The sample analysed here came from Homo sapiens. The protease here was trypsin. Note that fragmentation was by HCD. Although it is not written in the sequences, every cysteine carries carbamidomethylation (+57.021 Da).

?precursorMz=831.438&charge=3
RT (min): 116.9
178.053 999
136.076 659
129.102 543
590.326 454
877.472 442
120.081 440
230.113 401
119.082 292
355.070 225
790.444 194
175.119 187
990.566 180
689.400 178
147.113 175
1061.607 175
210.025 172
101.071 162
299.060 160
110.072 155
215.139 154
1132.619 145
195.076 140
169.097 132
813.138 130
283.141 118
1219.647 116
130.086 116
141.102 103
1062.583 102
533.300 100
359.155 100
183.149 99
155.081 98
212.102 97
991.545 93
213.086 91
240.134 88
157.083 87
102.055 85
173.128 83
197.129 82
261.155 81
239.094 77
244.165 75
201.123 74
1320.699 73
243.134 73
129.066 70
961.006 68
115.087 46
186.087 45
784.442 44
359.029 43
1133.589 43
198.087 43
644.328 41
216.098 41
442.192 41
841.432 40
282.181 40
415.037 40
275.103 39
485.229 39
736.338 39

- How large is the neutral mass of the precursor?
  The m/z less the proton mass (1.00728), all multiplied by 3, is 2491.292 Da.

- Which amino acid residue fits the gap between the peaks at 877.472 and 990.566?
  Peak-to-peak difference 113.094; matches leucine or isoleucine (L/I), residue mass 113.084.

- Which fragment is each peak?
  101.071 (imm Q) | 102.055 (imm E) | 175.119 (y1) | 198.087 (GSA-H2O internal) | 212.102 (b2-H2O) | 213.086 (b2-NH3) | 216.098 (GSA internal) | 230.113 (b2) | 359.155 (b3) | 442.192 (b4-H2O) | 533.300 (y5) | 590.326 (y6) | 689.400 (y7) | 790.444 (y8) | 877.472 (y9) | 990.566 (y10) | 1061.607 (y11) | 1132.619 (y12) | 1219.647 (y13) | 1320.699 (y14)

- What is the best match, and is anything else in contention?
  1. TQETLSQAGQKTSAALSTVGSAISR (99%)

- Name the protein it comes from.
  Tumor protein D54 (TPD52L2, O43399), residues 129 to 153.

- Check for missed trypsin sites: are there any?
  After K11; 1 in total.